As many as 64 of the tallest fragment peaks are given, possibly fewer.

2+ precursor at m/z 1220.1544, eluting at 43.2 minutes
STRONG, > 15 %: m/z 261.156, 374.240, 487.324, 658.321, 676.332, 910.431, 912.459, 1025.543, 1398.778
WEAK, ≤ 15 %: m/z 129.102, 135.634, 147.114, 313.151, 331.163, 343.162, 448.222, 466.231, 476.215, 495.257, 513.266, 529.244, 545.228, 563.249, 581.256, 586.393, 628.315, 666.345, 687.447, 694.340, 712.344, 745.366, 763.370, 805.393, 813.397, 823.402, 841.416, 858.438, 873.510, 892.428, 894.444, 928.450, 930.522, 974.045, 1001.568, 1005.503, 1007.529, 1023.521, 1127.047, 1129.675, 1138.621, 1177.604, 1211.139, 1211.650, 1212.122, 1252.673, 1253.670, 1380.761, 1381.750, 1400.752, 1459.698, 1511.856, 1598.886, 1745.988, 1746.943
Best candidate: TAGTYSLFSIPGDKQWTVILNK - secure
PTMs: none; Molecular formula: C113H175N27O33; Theoretical neutral mass: 2438.2846 Da; Bond coverage: 15 of 21; Peptide ends: one end was not made by the enzyme
Peak identities: 129.102: y(1)-H2O, 147.114: y(1), 261.156: y(2), 313.151: b(4)-H2O, 331.163: b(4), 374.240: y(3), 476.215: b(5)-H2O, 487.324: y(4), 563.249: b(6)-H2O, 581.256: b(6), 586.393: y(5), 666.345: a(7), 676.332: b(7)-H2O, 687.447: y(6), 694.340: b(7), 712.344: int. PGDKQW, 823.402: b(8)-H2O, 841.416: b(8), 873.510: y(7), 910.431: b(9)-H2O, 928.450: b(9), 1001.568: y(8), 1023.521: b(10)-H2O, 1129.675: y(9), 1177.604: b(12)-H2O, 1211.139: prec-H2O²⁺, 1211.650: prec-NH3²⁺, 1380.761: y(12)-H2O, 1381.750: y(12)-NH3, 1398.778: y(12), 1511.856: y(13), 1598.886: y(14), 1745.988: y(15)

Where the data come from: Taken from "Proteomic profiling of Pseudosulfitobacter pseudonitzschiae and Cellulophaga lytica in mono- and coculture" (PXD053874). The study's record names Cellulophaga lytica and Pseudosulfitobacter pseudonitzschiae. The sample: material: cells from agar colonies; medium: RMAR agar (1.2% agar). Proteins were digested with trypsin. Fragment spectra were generated by HCD and measured on Orbitrap Exploris 480.